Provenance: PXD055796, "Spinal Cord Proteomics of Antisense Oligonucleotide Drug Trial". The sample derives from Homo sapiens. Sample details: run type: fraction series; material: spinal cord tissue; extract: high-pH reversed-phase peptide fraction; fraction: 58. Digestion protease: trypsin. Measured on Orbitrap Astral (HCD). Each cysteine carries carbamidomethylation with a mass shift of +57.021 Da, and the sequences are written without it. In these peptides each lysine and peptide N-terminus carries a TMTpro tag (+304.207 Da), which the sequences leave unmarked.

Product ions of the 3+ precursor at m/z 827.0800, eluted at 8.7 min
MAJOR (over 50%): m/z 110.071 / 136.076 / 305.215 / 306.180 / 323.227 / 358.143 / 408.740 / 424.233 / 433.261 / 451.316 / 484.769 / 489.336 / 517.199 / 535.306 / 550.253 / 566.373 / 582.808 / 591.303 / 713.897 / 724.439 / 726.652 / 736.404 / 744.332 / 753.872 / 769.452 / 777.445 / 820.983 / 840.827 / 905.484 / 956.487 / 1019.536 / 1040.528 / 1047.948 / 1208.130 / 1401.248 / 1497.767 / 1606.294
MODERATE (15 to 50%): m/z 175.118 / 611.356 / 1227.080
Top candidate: ETLEAGNYESPMELCK - 90%
Chemical formula: C94[13C]14H173N21[15N]4O36S2
Cleavages seen: 7 of 15
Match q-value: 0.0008
Protein: PH-interacting protein (PHIP, Q8WWQ0)
Protein positions: 1368-1383
Taxon: Homo sapiens
Residues the ladder does not order: E1-T2, L3-E4, A5-G6, Y8-E13
Peak annotations:
451.316: y1+
305.215: whole tag
306.180: y2++
358.143: internal PME
535.306: b2+
777.445: b4+
724.439: y3+
1019.536: b7+
905.484: b6+
136.076: immonium Y
611.356: y2+